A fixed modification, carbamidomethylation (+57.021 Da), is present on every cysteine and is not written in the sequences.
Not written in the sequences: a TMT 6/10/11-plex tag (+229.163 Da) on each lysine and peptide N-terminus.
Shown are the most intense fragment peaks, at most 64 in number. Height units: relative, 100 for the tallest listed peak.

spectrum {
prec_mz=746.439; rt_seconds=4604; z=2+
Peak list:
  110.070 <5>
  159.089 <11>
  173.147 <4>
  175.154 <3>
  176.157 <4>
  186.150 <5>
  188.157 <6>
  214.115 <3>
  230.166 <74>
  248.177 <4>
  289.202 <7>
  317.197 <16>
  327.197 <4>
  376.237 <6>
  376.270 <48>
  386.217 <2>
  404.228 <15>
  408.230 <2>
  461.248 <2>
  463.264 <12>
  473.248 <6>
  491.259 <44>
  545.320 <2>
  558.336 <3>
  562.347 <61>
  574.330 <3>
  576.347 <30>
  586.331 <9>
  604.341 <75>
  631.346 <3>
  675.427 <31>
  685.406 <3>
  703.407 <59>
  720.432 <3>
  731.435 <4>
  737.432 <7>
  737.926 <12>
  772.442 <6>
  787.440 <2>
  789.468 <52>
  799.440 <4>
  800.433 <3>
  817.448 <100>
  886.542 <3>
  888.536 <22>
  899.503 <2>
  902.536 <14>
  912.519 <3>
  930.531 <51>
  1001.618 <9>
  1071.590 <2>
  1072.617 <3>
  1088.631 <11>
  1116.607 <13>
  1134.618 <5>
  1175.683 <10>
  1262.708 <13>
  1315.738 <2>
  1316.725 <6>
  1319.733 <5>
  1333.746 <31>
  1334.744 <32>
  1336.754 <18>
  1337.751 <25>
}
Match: SSSLVNLWK, 0.99
PTMs: only the fixed ones; Elemental formula: C63[13C]8H116N14[15N]2O18; Backbone bonds with an ion: 8 of 8; Protein: Metabotropic glutamate receptor 5 (Grm5, Q3UVX5); Protein positions: 858-866; Protein's organism: Mus musculus; Measured neutral mass: 1490.863 Da; Order taken from the database: none
Identified fragments: 817.448 is b6; 604.341 is b4; 230.166 is tag ion; 562.347 is y2; 703.407 is b5; 789.468 is y4; 930.531 is b7; 376.270 is y1; 491.259 is b3; 675.427 is y3; 576.347 is a4; 888.536 is y5; 317.197 is b1; 404.228 is b2; 902.536 is a7; 1116.607 is b8; 737.926 is precursor-NH3++; 463.264 is a3; 159.089 is imm(W); 1175.683 is y8; 586.331 is b4-H2O; 1001.618 is y6; 737.432 is precursor-H2O++; 289.202 is a1; 772.442 is y4-NH3; 376.237 is a2; 473.248 is b3-H2O; 799.440 is b6-H2O; 327.197 is internal LVN; 214.115 is internal VN; 912.519 is b7-H2O; 545.320 is y2-NH3; 386.217 is b2-H2O

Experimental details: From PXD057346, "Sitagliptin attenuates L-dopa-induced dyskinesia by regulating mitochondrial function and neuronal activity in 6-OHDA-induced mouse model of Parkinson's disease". The biological source of the sample is Mus musculus. Experimental condition: run type: fraction series; material: striatum; mixed conditions: vehicle + L-dopa and sitagliptin + L-dopa; fraction: fraction 01. For digestion, trypsin was used. Peptides were fragmented with HCD and the spectra were recorded on Orbitrap Exploris 240.